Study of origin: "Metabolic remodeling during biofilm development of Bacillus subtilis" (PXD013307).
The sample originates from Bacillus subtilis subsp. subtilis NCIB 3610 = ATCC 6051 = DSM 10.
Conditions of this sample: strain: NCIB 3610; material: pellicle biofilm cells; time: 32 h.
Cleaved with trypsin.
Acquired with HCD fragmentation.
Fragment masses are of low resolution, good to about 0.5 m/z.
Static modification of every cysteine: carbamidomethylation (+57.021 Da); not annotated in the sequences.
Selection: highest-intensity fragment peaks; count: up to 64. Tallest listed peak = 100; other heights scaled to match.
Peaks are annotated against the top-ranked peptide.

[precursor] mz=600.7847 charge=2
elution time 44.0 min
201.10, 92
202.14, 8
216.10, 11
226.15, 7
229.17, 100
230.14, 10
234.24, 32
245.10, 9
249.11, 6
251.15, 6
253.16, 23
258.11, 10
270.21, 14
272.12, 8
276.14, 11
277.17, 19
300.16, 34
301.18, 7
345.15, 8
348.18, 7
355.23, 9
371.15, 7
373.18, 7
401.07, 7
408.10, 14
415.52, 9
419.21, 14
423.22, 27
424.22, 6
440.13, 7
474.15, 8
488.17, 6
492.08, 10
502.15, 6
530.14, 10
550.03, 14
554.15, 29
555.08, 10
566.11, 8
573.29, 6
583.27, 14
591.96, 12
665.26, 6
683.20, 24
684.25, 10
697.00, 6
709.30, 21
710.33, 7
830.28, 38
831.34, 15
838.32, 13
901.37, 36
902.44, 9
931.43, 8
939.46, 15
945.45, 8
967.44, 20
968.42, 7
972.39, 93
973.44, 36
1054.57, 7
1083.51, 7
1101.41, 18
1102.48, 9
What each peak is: {"276.14": "y2 +EK", "423.22": "y3 +F", "554.15": "y4 +M", "683.20": "y5 +E", "830.28": "y6 +F", "901.37": "y7 +A", "972.39": "y8 +A", "1101.41": "y9 +E", "229.17": "b2 +VE", "300.16": "b3 +A", "371.15": "b4 +A", "1054.57": "b9", "258.11": "y2-H2O", "665.26": "y5-H2O", "1083.51": "y9-H2O", "201.10": "a2", "272.12": "a3", "591.96": "prec-H2O++", "424.22": "y3 isotope", "555.08": "y4 isotope", "684.25": "y5 isotope", "831.34": "y6 isotope", "902.44": "y7 isotope", "973.44": "y8 isotope", "1102.48": "y9 isotope"}
Possible identities:
1. VEAAFEMFEK (near certain)
Modified residues: none; Formula: C55H81N11O17S; Mass error: +1.3 ppm; Backbone bonds with an ion: 9 of 9; Source protein: Xylose isomerase (xylA, P0CI80); Protein positions: 89-98; Organism: Bacillus subtilis; Neutral mass: 1199.555 Da